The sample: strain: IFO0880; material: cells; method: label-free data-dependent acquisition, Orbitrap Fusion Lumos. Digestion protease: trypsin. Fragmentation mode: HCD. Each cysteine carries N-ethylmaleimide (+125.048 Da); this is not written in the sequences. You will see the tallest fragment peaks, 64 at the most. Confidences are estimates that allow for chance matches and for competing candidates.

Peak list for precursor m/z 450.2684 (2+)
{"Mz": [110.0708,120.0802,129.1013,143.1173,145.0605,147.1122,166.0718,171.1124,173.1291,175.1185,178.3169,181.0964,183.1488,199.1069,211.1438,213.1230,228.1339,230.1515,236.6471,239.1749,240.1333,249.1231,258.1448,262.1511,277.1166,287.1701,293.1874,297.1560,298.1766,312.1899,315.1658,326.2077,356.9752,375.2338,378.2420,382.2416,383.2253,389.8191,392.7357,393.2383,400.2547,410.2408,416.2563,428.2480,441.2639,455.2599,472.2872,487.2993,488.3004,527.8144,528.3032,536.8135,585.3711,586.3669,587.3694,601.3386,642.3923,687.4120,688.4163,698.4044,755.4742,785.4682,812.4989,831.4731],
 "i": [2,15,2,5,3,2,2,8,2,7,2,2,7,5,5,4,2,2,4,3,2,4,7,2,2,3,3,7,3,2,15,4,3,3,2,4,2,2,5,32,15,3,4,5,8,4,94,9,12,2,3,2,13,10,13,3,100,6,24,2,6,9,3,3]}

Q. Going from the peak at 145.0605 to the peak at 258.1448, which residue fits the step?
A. With a residue mass of 113.0841, leucine or isoleucine (L/I) matches the gap of 113.0843.

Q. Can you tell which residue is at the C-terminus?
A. Arginine, R.

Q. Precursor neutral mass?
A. It is 898.522 Da, since (m/z − 1.00728) × 2 gives that value.

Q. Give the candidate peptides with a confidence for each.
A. SGIGLPLSR [85%]; alternatively SGLGIPISR [10%]

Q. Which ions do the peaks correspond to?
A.
| m/z | ion |
|---|---|
| 143.12 | internal GI-CO |
| 145.06 | b(2) |
| 171.11 | internal GI |
| 175.12 | y(1) |
| 183.15 | internal LP-CO |
| 211.14 | internal LP |
| 228.13 | y(4)-NH3^2 |
| 230.15 | a(3) |
| 236.65 | y(4)^2 |
| 240.13 | b(3)-H2O |
| 258.14 | b(3) |
| 262.15 | y(2) |
| 287.17 | a(4) |
| 293.19 | y(5)^2 |
| 297.16 | b(4)-H2O |
| 298.18 | internal PLS |
| 315.17 | b(4) |
| 375.23 | y(3) |
| 378.24 | y(7)^2 |
| 400.25 | a(5) |
| 410.24 | b(5)-H2O |
| 428.25 | b(5) |
| 441.26 | parent-H2O^2 |
| 455.26 | y(4)-NH3 |
| 472.29 | y(4) |
| 585.37 | y(5) |
| 642.39 | y(6) |
| 755.47 | y(7) |
| 812.50 | y(8) |

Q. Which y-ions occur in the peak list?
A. y1, y2, y3, y4, y5, y6, y7 and y8.

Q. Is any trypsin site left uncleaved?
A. Missed cleavages: none.